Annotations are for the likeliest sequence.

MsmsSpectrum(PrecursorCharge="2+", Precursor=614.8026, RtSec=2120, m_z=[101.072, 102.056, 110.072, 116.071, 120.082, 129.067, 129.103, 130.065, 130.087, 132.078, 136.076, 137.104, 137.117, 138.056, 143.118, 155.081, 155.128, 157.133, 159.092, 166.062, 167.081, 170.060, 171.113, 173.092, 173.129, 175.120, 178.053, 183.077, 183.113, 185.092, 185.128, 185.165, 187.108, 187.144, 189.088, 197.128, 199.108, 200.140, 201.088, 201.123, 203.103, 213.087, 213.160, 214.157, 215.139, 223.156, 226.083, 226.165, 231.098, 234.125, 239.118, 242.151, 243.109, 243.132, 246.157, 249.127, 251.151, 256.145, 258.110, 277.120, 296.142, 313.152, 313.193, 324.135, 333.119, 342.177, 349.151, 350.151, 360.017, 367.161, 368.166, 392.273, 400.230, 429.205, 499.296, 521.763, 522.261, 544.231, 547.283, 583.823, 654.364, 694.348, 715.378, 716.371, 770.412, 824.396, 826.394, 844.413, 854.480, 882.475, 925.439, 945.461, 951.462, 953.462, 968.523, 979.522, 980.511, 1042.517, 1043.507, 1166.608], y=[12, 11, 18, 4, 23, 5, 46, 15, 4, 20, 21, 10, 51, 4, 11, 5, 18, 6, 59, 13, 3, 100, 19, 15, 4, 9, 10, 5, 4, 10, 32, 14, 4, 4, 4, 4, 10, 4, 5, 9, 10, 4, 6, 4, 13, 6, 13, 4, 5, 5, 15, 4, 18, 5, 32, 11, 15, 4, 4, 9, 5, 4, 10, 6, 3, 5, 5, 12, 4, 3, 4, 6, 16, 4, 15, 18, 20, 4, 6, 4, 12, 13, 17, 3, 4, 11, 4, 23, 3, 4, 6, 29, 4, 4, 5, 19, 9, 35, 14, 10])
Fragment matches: y1 = 155.128, y2 = 226.165, y3 = 313.193, y4 = 400.230, y5 = 499.296, y7 = 715.378, y8 = 844.413, y9 = 945.461, y10 = 1042.517, y10²⁺ = 521.763, y1-H2O = 137.117, y8-H2O = 826.394, a2 = 256.145, int PTETD = 544.231, E immonium = 102.056, W immonium = 159.092, y10²⁺ M+1 = 522.261
Peptide call: WPTETDVSSAK[+8.0142] (prob. 0.99)
Elemental formula: C47[13C]6H81N11[15N]2O20; Monoisotopic mass: 1227.5863 Da; Explained intensity: 28%; Protein: Microtubule-associated protein 4 (MAP4, P27816); Position in protein: 322-332; Measured neutral mass: 1227.591 Da; Order taken from the database: T5-D6

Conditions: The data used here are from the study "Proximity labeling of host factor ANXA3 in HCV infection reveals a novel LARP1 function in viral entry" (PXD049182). The study looks for host proteins near annexin A3 (ANXA3) in hepatitis C virus-infected hepatoma cells, using BioID2 proximity labeling with SILAC quantification. ANXA3-BioID2 or BioID2-only cells, HCV-infected or uninfected, were biotin-labeled. Experimental condition: organism: Homo sapiens; hepatitis C virus; strain: Huh7.5; material: cell lysate streptavidin pull-down; extract: biotinylated proteins, streptavidin enrichment, in-gel trypsin digest. The peptides result from digestion with trypsin. Instrument used: Q Exactive. Fragmentation used: HCD.